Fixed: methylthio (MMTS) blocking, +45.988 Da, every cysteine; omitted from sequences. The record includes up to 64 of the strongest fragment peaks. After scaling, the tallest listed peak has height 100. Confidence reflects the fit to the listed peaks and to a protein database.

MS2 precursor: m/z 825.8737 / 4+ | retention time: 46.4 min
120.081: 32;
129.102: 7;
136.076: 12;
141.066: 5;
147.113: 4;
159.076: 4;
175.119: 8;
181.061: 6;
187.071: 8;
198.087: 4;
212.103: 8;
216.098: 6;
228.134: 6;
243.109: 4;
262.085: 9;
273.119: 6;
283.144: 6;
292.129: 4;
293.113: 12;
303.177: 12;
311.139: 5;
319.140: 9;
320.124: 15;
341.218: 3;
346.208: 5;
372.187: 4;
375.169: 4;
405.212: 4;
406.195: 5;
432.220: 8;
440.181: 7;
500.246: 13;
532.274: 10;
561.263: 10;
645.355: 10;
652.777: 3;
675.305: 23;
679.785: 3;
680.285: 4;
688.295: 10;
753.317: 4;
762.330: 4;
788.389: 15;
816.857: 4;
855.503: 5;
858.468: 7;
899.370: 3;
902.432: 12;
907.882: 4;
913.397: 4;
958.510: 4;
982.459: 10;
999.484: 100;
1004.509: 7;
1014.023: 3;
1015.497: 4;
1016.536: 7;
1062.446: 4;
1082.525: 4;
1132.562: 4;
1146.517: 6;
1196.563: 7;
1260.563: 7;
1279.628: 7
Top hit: ADNN[+0.9840]FNKEQQNAFYEILNM[+15.9949]PNLNEEQR
P(correct): 30%
Alternative assignments: ADNNFN[+0.9840]KEQQNAFYEILNM[+15.9949]PNLNEEQR (25%); ADN[+0.9840]NFNKEQQNAFYEILNM[+15.9949]PNLNEEQR (25%); ADNNFNKEQ[+0.9840]QNAFYEILNM[+15.9949]PNLNEEQR (15%)
Positional isomers that this scan does not fully resolve.
Protein: Immunoglobulin G-binding protein A (spa, P38507)
Location: 154-180
Species: Staphylococcus aureus
Explained peaks under the best match: imm(F) = 120.081; imm(Y) = 136.076; a2 = 159.076; y1 = 175.119; b2 = 187.071; internal-PN = 212.103; internal-LN = 228.134; internal-QN = 243.109; internal-NM[+15.9949] = 262.085; a3 = 273.119; internal-FY-CO = 283.144; internal-YE = 293.113; y2 = 303.177; internal-FY = 311.139; internal-ILN = 341.218; internal-NKE = 372.187; internal-LNM[+15.9949] = 375.169; internal-YEI = 406.195; y3 = 432.220; internal-FYE = 440.181; y8(2+) = 500.246; y4 = 561.263; b11(2+) = 652.777; y5 = 675.305; b12-NH3(2+) = 679.785; b12-NH3(2+) iso1 = 680.285; b12(2+) = 688.295; b13-NH3(2+) = 753.317; y6 = 788.389; b15-NH3(2+) = 899.370; y7 = 902.432; b15(2+) = 907.882; y8-NH3 = 982.459; y8 = 999.484; b9 = 1062.446; y9-CH4SO = 1082.525; y9 = 1146.517; y10-CH4SO = 1196.563; y10 = 1260.563

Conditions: Species listed for the study: Caenorhabditis elegans and Homo sapiens. Sample details: strain: HEK293; material: cells; extract: anti-HA immunoprecipitate; method: Q Exactive HF, HCD. The digesting enzyme was trypsin. Fragmentation used: HCD.